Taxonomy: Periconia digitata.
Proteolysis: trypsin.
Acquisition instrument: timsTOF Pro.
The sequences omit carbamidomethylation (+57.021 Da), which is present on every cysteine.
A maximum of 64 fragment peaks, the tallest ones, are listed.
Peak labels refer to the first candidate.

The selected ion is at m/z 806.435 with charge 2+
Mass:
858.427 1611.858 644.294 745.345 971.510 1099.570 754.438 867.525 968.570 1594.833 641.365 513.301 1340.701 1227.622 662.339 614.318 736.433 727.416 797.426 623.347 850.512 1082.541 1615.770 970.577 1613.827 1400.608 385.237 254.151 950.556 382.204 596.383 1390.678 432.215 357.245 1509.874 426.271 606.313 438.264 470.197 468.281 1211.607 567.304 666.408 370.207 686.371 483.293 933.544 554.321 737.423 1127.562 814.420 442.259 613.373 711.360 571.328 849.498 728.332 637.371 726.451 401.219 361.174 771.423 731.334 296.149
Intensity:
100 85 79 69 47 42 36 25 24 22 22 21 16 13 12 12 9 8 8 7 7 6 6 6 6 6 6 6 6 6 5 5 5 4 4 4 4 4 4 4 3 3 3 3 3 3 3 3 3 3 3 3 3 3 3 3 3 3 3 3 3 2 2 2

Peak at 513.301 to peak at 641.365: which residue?
Subtraction gives 128.064, which matches the residue mass of glutamine (Q) (128.059).

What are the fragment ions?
{"254.15": "b3-H2O", "357.25": "a4", "361.17": "y3", "370.21": "LQQ internal", "385.24": "b4", "432.22": "y4", "483.29": "ILQQ internal", "513.30": "b5", "614.32": "y11^2", "623.35": "b6-H2O", "641.37": "b6", "644.29": "y6", "662.34": "y12-NH3^2", "726.45": "a7", "736.43": "b7-H2O", "737.42": "b7-NH3", "745.35": "y7", "754.44": "b7", "797.43": "p-H2O^2", "850.51": "b8-NH3", "858.43": "y8", "867.53": "b8", "950.56": "b9-H2O", "968.57": "b9", "971.51": "y9", "1082.54": "y10-NH3", "1099.57": "y10", "1227.62": "y11", "1340.70": "y12", "1611.86": "p"}

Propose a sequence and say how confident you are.
1) ASILQQILTPDAADR (confidence 99%)

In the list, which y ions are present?
y3, y4, y6, y7, y8, y9, y10, y11 and y12.

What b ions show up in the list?
b4, b5, b6, b7, b8 and b9.